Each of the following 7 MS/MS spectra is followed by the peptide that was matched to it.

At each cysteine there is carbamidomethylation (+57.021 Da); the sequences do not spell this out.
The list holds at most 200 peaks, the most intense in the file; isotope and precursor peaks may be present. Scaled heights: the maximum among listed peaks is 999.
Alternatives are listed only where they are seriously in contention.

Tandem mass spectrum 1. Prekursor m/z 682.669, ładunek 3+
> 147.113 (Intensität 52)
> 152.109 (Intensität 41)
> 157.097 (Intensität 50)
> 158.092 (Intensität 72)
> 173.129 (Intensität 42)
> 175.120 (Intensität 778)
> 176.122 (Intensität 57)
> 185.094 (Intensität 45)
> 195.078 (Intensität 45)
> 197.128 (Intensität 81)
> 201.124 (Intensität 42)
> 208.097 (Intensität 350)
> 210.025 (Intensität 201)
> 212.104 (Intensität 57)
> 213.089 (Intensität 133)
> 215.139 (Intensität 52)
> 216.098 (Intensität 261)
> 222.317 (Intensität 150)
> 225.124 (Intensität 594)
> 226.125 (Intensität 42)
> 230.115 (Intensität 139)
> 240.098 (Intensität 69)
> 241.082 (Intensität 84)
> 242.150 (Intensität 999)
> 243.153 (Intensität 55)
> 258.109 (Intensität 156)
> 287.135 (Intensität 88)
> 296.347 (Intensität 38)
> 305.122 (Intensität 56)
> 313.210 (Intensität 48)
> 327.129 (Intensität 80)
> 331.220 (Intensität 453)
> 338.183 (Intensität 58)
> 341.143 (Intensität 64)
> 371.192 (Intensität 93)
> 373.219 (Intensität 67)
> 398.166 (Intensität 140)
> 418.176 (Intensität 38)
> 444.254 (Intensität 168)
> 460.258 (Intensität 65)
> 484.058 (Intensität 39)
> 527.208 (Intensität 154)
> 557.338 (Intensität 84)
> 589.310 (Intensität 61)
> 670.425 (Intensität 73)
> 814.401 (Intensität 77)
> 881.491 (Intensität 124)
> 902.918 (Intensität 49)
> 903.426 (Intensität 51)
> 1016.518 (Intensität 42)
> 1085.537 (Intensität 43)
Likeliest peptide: LQETNAMLENALEEERR (very likely, 90%)
Marked peaks:
158.092  y1-NH3
175.120  y1
176.122  y1 M+1
216.098  internal TN
225.124  b2-NH3
226.125  b2-NH3 M+1
230.115  internal QE-CO
240.098  internal QE-H2O
242.150  b2
243.153  b2 M+1
258.109  internal QE
287.135  internal TNA
313.210  y2-H2O
331.220  y2
371.192  b3
418.176  internal TNAM
460.258  y3
589.310  y4
814.401  y6-NH3
902.918  y15^2
903.426  y15^2 M+1
1016.518  y8

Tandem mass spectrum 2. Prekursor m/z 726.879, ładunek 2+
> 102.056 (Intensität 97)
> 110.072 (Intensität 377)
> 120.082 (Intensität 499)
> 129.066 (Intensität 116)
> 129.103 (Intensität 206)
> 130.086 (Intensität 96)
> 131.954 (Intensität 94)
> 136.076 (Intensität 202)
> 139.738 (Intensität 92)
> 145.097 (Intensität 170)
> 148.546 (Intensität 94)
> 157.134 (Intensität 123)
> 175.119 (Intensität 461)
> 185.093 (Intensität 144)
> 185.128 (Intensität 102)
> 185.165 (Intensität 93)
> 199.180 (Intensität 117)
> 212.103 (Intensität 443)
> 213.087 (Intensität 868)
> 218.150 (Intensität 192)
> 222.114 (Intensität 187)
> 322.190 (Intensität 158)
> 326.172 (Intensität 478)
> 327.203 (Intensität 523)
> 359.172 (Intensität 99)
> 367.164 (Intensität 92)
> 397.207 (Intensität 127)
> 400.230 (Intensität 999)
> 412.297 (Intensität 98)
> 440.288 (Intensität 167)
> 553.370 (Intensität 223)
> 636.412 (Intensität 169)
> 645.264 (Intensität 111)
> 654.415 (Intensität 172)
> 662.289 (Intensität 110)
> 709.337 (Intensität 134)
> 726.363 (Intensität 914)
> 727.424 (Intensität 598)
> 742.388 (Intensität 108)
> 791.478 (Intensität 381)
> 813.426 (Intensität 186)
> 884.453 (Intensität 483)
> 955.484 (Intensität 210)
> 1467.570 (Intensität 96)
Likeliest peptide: TAPDLAAAINDPQR (very likely, 90%)
Marked peaks:
145.097  a2
175.119  y1
326.172  internal PDL
327.203  internal LAAA
367.164  b4-H2O
397.207  internal APDL
400.230  y3
742.388  y6
813.426  y7
884.453  y8
955.484  y9

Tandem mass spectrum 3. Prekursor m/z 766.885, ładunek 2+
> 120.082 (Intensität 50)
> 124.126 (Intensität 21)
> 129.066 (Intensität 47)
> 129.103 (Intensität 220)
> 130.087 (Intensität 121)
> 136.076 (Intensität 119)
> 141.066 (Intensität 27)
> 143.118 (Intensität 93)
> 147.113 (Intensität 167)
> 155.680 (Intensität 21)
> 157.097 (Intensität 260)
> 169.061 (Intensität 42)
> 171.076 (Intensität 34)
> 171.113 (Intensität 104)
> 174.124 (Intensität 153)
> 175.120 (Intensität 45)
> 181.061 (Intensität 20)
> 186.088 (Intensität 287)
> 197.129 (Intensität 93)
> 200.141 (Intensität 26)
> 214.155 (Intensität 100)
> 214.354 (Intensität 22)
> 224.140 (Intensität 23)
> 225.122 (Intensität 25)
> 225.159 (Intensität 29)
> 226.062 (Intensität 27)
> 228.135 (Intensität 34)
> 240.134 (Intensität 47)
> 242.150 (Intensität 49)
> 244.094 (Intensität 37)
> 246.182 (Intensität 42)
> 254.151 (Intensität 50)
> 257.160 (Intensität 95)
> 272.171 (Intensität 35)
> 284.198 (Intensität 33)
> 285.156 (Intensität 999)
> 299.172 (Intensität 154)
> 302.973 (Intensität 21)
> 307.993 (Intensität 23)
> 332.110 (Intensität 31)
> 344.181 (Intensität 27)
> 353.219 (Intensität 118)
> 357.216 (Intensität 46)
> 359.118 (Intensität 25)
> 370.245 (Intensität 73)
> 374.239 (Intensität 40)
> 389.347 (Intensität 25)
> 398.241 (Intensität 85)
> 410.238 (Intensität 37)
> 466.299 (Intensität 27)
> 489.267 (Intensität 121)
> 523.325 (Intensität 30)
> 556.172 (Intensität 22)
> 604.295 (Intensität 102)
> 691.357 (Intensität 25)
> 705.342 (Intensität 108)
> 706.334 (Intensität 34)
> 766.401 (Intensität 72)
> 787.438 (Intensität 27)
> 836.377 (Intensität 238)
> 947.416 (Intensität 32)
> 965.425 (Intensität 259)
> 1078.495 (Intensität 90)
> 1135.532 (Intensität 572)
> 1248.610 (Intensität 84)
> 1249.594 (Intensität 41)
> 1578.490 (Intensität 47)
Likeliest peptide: VGQLGLEMTDDQVK (near certain, 99%)
Marked peaks:
129.103  a2
130.087  y1-NH3
143.118  internal LG-CO
147.113  y1
157.097  b2
171.113  internal LG
186.088  internal GQ
200.141  internal QV-CO
214.155  internal QL-CO
228.135  internal QV
242.150  internal QL
244.094  internal DQ
246.182  y2
257.160  a3
284.198  internal LGL
285.156  b3
299.172  internal GQL
332.110  internal TDD
357.216  y3-NH3
359.118  internal DDQ
370.245  a4
374.239  y3
398.241  b4
489.267  y4
604.295  y5
705.342  y6
836.377  y7
947.416  y8-H2O
965.425  y8
1135.532  y10
1248.610  y11

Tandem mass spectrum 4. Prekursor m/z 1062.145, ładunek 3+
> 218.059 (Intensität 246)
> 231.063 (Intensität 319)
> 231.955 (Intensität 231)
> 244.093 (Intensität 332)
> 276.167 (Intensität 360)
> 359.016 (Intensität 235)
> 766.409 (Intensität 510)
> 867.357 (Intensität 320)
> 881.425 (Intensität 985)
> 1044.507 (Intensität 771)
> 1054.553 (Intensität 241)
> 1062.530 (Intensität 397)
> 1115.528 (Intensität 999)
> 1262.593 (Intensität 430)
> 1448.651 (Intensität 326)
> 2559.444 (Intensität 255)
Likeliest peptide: VDEHQEEIGLDDDQLGEFAYDYVEVTR (very likely, 90%)
Marked peaks:
244.093  internal DQ
276.167  y2
766.409  y6
867.357  b7
881.425  y7
1044.507  y8
1115.528  y9
1262.593  y10
1448.651  y12

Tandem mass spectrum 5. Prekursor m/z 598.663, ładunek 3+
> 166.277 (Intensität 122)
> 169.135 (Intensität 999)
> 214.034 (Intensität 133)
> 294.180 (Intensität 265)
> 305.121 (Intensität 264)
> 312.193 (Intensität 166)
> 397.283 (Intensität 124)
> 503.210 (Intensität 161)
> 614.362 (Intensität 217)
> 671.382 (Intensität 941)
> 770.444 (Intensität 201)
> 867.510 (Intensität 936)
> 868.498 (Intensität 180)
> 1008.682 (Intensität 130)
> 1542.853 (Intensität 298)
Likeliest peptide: ASDTGAPITIPVGPATLGR (very likely, 90%)
Marked peaks:
294.180  internal PIT-H2O
312.193  internal PIT
503.210  b6
614.362  y6
671.382  y7
770.444  y8
867.510  y9

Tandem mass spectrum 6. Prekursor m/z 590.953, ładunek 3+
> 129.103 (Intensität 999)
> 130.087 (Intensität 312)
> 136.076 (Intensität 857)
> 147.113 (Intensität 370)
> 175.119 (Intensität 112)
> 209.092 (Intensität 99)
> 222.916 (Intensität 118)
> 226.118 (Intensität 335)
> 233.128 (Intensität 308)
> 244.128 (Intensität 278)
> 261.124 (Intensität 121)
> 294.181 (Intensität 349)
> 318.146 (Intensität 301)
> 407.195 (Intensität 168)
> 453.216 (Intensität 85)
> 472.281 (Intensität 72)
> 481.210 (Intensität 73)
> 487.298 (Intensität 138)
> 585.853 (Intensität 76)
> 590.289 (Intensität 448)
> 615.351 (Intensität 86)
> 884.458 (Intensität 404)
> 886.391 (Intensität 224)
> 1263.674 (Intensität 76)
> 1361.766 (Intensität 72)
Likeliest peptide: DKYPYGYPGDQPSKR (very likely, 90%)
Marked peaks:
136.076  immonium Y
175.119  y1
226.118  b2-H2O
244.128  b2
318.146  internal PYG
407.195  b3
481.210  internal YPYG
487.298  y4
615.351  y5
884.458  y8

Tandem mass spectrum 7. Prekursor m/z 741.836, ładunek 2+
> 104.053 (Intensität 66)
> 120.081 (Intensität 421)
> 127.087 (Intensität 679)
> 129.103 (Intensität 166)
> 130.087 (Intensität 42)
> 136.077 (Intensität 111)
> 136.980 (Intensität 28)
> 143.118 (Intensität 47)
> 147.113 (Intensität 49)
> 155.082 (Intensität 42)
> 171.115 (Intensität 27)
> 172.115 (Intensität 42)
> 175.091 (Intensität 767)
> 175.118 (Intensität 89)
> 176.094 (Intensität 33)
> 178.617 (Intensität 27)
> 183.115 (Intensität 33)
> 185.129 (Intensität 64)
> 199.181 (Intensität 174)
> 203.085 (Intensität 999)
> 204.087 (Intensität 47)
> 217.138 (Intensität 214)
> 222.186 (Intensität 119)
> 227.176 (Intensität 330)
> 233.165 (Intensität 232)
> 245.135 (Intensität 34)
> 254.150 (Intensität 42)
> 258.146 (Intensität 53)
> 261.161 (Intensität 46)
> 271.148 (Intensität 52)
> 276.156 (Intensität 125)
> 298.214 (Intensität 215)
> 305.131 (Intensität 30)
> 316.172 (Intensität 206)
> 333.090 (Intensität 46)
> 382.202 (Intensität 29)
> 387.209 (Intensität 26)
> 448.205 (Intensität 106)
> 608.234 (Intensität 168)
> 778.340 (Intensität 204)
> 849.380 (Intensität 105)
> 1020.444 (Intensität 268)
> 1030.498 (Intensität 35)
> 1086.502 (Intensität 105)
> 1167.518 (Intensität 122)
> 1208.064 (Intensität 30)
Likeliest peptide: AMLFGNAGLCGDEK (near certain, 99%)
Marked peaks:
104.053  immonium M
120.081  immonium F
129.103  y1-H2O
130.087  y1-NH3
143.118  internal GL-CO
147.113  y1
171.115  internal GL
175.091  a2
176.094  a2 M+1
203.085  b2
204.087  b2 M+1
233.165  internal LF-CO
258.146  y2-H2O
261.161  internal LF
276.156  y2
316.172  b3
333.090  internal CGD
448.205  y4
608.234  y5
778.340  y7
849.380  y8
1020.444  y10
1167.518  y11

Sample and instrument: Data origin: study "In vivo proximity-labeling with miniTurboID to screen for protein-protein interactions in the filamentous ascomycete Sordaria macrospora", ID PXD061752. Organism(s): Sordaria macrospora. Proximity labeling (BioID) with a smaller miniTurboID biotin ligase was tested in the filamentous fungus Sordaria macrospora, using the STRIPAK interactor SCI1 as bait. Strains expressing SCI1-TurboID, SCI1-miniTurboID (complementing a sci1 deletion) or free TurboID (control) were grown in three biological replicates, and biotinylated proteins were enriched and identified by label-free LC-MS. The digest was prepared with trypsin. Instrument = Q Exactive HF. Fragment m/z values are singly charged equivalents where a charge could be assigned, and as recorded otherwise.